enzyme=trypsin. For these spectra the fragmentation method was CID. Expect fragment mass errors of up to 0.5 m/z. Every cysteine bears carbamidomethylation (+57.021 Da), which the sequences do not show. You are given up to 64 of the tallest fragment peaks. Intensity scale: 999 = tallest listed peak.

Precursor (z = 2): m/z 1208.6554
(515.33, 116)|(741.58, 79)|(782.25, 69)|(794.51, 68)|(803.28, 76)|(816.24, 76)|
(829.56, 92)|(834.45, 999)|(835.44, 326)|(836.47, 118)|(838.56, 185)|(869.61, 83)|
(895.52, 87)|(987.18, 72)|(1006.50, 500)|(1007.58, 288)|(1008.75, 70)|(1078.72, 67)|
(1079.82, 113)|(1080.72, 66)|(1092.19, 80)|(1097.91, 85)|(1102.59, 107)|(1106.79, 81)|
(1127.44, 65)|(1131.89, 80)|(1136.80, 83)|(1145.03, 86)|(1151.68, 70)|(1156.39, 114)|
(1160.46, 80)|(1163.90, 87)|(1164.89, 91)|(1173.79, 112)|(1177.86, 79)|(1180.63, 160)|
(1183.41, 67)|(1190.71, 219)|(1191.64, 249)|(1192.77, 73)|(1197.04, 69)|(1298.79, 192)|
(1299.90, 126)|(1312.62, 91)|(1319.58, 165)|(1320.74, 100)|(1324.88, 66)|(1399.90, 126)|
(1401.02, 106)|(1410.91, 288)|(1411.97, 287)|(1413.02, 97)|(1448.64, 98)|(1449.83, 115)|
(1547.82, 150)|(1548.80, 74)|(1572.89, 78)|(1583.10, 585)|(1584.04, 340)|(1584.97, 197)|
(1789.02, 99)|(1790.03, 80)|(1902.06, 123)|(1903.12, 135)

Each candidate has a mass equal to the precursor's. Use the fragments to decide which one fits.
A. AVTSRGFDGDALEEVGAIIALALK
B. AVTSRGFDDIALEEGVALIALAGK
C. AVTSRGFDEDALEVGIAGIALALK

Answer: A
Matched b and y ions by option: 18 for A, 5 for B and 9 for C.

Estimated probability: 0.99
Peak labels:
834.45: b8
1583.10: y16
1006.50: b10
1584.04: y16 13C
835.44: b8 13C
1410.91: y14
1007.58: b10 13C
1411.97: y14 13C
1190.71: b12
838.56: b17^2
1319.58: b13
1547.82: b15
1903.12: y19 13C
1902.06: y19
515.33: b5 or y5
1079.82: y11-H2O
1320.74: b13 13C
1789.02: b18
1448.64: b14
1097.91: y11
869.61: y9
1790.03: b18 13C
741.58: y7
1548.80: b15 13C
987.18: b20^2